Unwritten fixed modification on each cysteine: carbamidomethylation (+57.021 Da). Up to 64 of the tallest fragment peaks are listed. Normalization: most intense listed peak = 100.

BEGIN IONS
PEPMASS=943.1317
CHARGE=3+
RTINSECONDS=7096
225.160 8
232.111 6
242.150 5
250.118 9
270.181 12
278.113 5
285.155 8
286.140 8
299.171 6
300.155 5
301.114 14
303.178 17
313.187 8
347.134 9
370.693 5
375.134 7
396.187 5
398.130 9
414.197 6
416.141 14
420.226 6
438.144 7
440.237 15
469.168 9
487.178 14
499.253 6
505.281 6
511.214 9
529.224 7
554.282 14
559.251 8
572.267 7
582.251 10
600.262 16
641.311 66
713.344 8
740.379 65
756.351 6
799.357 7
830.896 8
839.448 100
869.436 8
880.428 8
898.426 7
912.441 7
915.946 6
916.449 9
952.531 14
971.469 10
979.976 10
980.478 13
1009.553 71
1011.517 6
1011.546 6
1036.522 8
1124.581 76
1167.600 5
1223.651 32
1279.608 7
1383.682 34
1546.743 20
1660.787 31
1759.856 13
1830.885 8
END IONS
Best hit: GVLN[Deamidated]GQDAIQAVNYCVDGIVVSNHGAR
Posterior probability: 90%
Mods: deamidation on N4 | Monoisotopic mass: 2826.3719 Da | Backbone bonds with an ion: 18 of 26 | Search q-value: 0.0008
Interpreted peaks:
ion	m/z
y3+	303.178
y4+	440.237
y5+	554.282
y6+	641.311
y7+	740.379
y7++	370.693
y8+	839.448
y8++	420.226
y9+	952.531
y10+	1009.553
y10++	505.281
y11+	1124.581
y12+	1223.651
y13+	1383.682
y14+	1546.743
y15+	1660.787
y15++	830.896
y16+	1759.856
y16++	880.428
y17+	1830.885
y17++	915.946
y18++	979.976
y19++	1036.522
y24++	1279.608
b3+	270.181
b8+	756.351
b9+	869.436
b12+	1167.600
y18-NH3++	971.469
internal-IQ	242.150
internal-NY-CO	250.118
internal-NY	278.113
internal-AVN	285.155
internal-LN[Deamidated]G	286.140
internal-QAV	299.171
internal-DAI	300.155
internal-N[Deamidated]GQ	301.114
internal-AIQ	313.187
internal-CVD	375.134
internal-LN[Deamidated]GQ	414.197
internal-N[Deamidated]GQD	416.141
internal-NYC	438.144
y17++ isotope	916.449
y18++ isotope	980.478

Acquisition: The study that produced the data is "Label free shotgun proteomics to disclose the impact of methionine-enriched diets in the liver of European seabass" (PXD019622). Sample origin: Dicentrarchus labrax. Sample details: material: liver; time: 85 days of feeding. The digesting enzyme was trypsin. Recorded on Q Exactive.